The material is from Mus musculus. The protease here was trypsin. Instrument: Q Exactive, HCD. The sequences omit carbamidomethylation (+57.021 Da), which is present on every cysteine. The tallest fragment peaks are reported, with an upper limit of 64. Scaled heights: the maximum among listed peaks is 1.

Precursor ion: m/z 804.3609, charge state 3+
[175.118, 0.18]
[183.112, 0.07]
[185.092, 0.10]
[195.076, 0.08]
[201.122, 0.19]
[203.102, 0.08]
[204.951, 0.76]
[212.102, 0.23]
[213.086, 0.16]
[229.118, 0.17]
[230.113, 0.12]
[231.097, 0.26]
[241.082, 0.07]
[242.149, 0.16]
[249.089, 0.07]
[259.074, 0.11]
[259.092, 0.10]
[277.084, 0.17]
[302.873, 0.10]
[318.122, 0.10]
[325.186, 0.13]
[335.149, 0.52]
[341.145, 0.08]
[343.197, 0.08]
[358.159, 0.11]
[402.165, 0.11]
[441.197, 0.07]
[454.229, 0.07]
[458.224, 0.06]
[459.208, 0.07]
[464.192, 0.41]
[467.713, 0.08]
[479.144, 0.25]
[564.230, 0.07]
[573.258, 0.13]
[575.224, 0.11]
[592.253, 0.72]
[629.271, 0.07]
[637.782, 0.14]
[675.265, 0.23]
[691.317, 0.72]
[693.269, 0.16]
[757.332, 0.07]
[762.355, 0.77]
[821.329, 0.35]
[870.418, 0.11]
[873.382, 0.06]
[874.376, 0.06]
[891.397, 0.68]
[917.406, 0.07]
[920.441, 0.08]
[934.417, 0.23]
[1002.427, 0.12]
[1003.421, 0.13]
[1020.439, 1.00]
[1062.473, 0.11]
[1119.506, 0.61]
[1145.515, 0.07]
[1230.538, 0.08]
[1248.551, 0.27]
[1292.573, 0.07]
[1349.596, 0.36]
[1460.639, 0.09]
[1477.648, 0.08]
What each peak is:
| m/z | ion |
|---|---|
| 175.118 | y1+ +R |
| 335.149 | y2+ +C |
| 464.192 | y3+ +E |
| 592.253 | y4+ +Q |
| 691.317 | y5+ +V |
| 762.355 | y6+ +A |
| 891.397 | y7+ +E |
| 1020.439 | y8+ +E |
| 1119.506 | y9+ +V |
| 1248.551 | y10+ +E |
| 1349.596 | y11+ +T |
| 1477.648 | y12+ +Q |
| 277.084 | b2+ +M(+15.99)E |
| 479.144 | b4+ +SD |
| 693.269 | b6+ +LT |
| 821.329 | b7+ +Q |
| 934.417 | b8+ +L |
| 1062.473 | b9+ +Q |
| 1292.573 | b11+ +TE |
| 318.122 | y2-NH3+ |
| 575.224 | y4-NH3+ |
| 873.382 | y7-H2O+ |
| 874.376 | y7-NH3+ |
| 1002.427 | y8-H2O+ |
| 1003.421 | y8-NH3+ |
| 1230.538 | y10-H2O+ |
| 1460.639 | y12-NH3+ |
| 213.086 | b2-CH4SO+ |
| 259.074 | b2-H2O+ |
| 675.265 | b6-H2O+ |
| 757.332 | b7-CH4SO+ |
| 870.418 | b8-CH4SO+ |
| 1145.515 | b10-H2O+ |
| 249.089 | a2+ |
| 201.122 | internal DL-CO |
| 203.102 | internal TE-CO |
| 212.102 | internal TQ-H2O |
| 229.118 | internal DL |
| 230.113 | internal TQ |
| 231.097 | internal TE |
| 241.082 | internal EE-H2O |
| 242.149 | internal QL |
| 259.092 | internal EE |
| 325.186 | internal LTQ-H2O |
| 343.197 | internal LTQ |
| 358.159 | internal EVE |
| 458.224 | internal DLTQ |
| 459.208 | internal TEVE |
ID: M(+15.99)ESDLTQLQTEVEEAVQECR
ID confidence: 99%
Formula: C96H159N27O41S2
Calculated mass: 2410.0628 Da
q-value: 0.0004
Protein match: Myosin-6 (Myh6, Q02566)
Location: 1732-1751
Protein's organism: Mus musculus